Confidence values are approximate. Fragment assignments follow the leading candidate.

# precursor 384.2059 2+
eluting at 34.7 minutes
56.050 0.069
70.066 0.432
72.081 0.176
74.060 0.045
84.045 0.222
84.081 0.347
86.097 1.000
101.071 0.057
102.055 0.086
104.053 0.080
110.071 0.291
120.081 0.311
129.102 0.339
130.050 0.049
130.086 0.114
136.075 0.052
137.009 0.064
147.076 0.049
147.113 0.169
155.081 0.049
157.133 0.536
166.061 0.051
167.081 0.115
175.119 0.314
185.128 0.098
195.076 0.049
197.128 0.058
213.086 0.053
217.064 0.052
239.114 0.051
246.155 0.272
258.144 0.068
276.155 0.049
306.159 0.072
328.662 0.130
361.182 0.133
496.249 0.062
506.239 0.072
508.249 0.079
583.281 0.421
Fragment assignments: 175.119 y1 +R, 496.249 y4 +GTY, 583.281 y5 +S, 185.128 b2 +AL, 157.133 a2, 258.144 int LSG, 74.060 imm(T), 86.097 imm(L/I), 136.075 imm(Y)
Candidate peptides: {"ALSGTYR": "80%"}

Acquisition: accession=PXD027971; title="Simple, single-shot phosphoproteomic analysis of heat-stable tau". Species in the dataset: Macaca mulatta and Rattus norvegicus. The study develops an antibody-free, single-shot LC-MS/MS method to profile phosphorylation across the whole heat-stable tau protein, first in young versus aged rat frontal cortex and then in rhesus macaque prefrontal cortex. Macaques of different ages, young (<18 years) and aged (>18 years), including an aged animal with known low tau phosphorylation, were analysed. Each sample was run as total lysate and after TiO2 phosphopeptide enrichment, using either DTT or TCEP reduction. Sample details: material: dorsolateral prefrontal cortex; time: 25.3 years of age; age group: aged; extract: heat-stable fraction, total lysate (unenriched). Peptides were generated by digestion with trypsin. The spectra were recorded on Q Exactive.